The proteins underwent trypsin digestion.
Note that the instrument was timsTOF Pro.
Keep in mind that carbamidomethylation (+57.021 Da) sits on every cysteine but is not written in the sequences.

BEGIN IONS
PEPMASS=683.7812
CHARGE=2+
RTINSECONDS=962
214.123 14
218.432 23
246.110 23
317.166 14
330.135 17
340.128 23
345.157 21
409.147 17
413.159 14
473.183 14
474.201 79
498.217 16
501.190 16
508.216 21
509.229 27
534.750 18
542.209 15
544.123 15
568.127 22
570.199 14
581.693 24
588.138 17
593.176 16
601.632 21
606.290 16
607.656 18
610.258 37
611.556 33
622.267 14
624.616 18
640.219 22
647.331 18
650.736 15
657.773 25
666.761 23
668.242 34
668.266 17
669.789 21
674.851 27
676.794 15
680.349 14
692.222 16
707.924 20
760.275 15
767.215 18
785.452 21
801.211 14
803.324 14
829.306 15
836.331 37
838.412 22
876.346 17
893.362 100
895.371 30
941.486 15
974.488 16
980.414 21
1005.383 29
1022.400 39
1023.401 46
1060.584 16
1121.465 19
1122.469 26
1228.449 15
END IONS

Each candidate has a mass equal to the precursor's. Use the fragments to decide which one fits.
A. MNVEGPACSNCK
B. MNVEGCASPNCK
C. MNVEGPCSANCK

A fits best. How many b and y ions does each candidate match? 8 for A, 6 for B and 6 for C.

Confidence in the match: 0.99
Annotated peaks: {"893.362": "y8", "474.201": "b4", "1023.401": "y9 13C", "1022.400": "y9", "610.258": "b6-H2O", "836.331": "y7", "668.242": "y5", "1005.383": "y9-NH3", "1122.469": "y10 13C", "345.157": "b3", "508.216": "y4", "1121.465": "y10", "876.346": "y8-NH3", "317.166": "a3"}